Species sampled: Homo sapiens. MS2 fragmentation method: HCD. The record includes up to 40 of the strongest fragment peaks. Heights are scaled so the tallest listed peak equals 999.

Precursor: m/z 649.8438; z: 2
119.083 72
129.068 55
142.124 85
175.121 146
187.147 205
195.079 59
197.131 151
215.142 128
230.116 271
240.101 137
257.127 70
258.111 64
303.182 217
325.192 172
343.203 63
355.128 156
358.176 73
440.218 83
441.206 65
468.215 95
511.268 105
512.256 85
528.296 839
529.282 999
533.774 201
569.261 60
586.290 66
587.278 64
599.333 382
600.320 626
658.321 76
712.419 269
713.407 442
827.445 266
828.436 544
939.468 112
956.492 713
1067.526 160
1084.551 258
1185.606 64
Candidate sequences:
#1 ITQQDLAPQ[+0.9840]QR (85%)
#2 ITQQDLAPQQ[+0.9840]R (10%)
The site of the modification is ambiguous.
Modifications: deamidation on Q9
Monoisotopic mass: 1297.6626 Da
Mass error: +8.0 ppm
Cleavages seen: 9 of 10
Source protein: Tumor necrosis factor receptor superfamily member 10B (TNFRSF10B, O14763)
Location: 56-66
Residues the ladder does not order: P8-Q9
Fragment assignments for the first candidate:
175.12	y1
187.15	a2
197.13	b2-H2O
215.14	b2
230.12	internal-TQ
257.13	internal-QQ
258.11	internal-Q[+0.9840]Q
303.18	y2
325.19	b3-H2O
343.20	b3
358.18	internal-TQQ
511.27	y4-H2O
512.26	y4-NH3
529.28	y4
533.77	y9-H2O 2+
569.26	b5-NH3
586.29	b5
600.32	y5
713.41	y6
828.44	y7
939.47	y8-NH3
956.49	y8
1067.53	y9-NH3
1084.55	y9
1185.61	y10